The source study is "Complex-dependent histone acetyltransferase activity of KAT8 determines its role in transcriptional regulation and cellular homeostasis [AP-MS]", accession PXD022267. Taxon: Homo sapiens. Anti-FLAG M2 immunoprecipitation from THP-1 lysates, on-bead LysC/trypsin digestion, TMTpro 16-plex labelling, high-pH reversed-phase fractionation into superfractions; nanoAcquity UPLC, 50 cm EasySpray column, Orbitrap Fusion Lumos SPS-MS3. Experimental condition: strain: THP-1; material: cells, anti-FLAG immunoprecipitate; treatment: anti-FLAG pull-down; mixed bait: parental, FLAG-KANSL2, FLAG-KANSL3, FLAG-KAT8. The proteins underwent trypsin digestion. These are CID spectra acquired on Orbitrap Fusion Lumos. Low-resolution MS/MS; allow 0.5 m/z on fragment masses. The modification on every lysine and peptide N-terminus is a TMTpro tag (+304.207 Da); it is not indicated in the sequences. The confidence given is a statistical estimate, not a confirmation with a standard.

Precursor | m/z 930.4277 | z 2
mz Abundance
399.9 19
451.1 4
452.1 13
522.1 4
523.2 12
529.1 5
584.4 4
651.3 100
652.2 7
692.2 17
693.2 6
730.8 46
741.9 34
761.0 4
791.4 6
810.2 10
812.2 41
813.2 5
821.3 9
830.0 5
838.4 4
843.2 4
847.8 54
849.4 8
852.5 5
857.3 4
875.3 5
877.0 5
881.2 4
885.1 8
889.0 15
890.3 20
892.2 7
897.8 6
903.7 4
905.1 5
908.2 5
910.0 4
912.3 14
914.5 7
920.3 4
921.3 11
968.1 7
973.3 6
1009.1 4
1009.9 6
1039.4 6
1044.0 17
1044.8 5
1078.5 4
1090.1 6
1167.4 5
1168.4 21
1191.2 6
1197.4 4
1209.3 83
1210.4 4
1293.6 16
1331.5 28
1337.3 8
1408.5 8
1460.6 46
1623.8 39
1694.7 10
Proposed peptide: FAQPGSFEYEYAM(ox), 0.99
Formula: C80[13C]7H119N15[15N]2O26S
Monoisotopic mass: 1858.8408 Da
Matched intensity: 52%
Cleavages seen: 10 of 12
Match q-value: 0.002
Protein match: Non-POU domain-containing octamer-binding protein (NONO, Q15233)
Neutral mass: 1858.841 Da
Residues whose order the peaks leave open: P4-S6
Assignments:
* 399.9 = y3
* 529.1 = y4
* 692.2 = y5
* 821.3 = y6
* 1209.3 = y10
* 1337.3 = y11
* 1408.5 = y12
* 452.1 = b1
* 523.2 = b2
* 651.3 = b3
* 892.2 = b6
* 1039.4 = b7
* 1168.4 = b8
* 1331.5 = b9
* 1460.6 = b10
* 1623.8 = b11
* 1694.7 = b12
* 875.3 = b6-NH3
* 921.3 = parent-H2O++
* 652.2 = b3 isotope
* 693.2 = y5 isotope
* 1210.4 = y10 isotope